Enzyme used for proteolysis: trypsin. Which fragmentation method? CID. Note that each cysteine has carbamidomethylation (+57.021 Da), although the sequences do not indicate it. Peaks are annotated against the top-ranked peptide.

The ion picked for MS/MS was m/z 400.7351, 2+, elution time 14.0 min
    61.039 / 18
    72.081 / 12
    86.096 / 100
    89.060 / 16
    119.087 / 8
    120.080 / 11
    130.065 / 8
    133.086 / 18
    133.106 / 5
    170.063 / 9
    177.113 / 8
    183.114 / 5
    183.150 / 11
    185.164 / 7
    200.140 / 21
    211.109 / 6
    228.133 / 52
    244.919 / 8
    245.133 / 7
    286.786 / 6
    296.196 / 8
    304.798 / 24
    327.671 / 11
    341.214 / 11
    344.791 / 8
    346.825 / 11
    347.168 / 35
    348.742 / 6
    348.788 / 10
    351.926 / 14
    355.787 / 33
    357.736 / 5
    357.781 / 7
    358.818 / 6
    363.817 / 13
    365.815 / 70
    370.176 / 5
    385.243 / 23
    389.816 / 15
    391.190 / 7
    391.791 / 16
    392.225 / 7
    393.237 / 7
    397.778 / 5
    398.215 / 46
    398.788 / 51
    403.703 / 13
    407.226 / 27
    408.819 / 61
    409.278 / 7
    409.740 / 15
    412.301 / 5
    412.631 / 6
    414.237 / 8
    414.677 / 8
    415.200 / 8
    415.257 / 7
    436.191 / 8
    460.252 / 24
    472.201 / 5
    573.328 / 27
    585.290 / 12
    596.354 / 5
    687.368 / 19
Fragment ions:
347.168: y3
460.252: y4
573.328: y5
687.368: y6
228.133: b2
341.214: b3
211.109: b2-NH3
200.140: a2
392.225: prec-NH3++
86.096: imm. L/I
Match: LNLIGDR - more likely than not, 80%; else VGALLGDR - less likely, 5%